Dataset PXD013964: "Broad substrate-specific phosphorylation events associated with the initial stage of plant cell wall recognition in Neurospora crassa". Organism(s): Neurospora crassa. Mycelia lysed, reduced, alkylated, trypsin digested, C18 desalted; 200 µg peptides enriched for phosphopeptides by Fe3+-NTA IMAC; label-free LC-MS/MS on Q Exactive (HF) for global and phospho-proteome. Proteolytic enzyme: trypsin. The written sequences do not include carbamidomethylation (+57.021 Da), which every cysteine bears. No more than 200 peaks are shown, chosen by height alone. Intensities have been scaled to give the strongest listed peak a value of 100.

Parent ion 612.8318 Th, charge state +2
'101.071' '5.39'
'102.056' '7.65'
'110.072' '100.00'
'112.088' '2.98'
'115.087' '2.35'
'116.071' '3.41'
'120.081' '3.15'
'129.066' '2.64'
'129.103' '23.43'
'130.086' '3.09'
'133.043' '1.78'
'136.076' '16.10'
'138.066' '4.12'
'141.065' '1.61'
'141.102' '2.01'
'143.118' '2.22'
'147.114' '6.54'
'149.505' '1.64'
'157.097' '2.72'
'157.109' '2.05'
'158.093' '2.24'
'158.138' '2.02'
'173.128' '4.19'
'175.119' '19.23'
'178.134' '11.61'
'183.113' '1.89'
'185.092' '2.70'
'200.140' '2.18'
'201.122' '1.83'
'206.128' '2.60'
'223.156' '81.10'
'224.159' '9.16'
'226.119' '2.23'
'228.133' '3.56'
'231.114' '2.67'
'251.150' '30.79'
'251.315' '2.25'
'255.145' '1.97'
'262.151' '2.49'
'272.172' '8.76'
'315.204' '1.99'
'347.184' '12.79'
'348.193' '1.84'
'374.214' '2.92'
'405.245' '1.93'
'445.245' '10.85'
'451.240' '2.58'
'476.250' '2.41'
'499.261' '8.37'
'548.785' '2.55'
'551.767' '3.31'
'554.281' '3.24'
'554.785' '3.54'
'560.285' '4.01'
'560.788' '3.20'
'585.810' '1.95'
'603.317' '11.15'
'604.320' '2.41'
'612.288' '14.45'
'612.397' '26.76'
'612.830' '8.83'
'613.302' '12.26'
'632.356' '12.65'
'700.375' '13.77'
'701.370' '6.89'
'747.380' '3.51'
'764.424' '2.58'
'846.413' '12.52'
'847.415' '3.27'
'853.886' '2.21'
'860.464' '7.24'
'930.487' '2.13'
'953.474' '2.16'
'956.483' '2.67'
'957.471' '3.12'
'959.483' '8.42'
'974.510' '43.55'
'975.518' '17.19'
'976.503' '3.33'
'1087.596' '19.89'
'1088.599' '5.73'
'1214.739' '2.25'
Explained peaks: 147.11 is y1 +K | 476.25 is y4 +PTM | 632.36 is y5 +R | 747.38 is y6 +D | 860.46 is y7 +I | 974.51 is y8 +N | 1087.60 is y9 +I | 251.15 is b2 +HI | 129.10 is y1-18 | 130.09 is y1-17 | 957.47 is y8-17 | 347.18 is b3-18 | 930.49 is b8-17 | 223.16 is a2 | 612.83 is parent^2 | 200.14 is int(IN-28) | 228.13 is int(IN) | 499.26 is int(NIDR) | 110.07 is imm H | 112.09 is imm R-17 | 224.16 is a2+i | 975.52 is y8+i | 1088.60 is y9+i
Potential peptides:
  HINIDRPTMK (prob. 99%)
Modifications: none
Molecular formula: C52H89N17O15S
Calculated mass: 1223.6445 Da
Error: +3.7 ppm
Explained intensity: 58%
Bonds covered: 7 of 9
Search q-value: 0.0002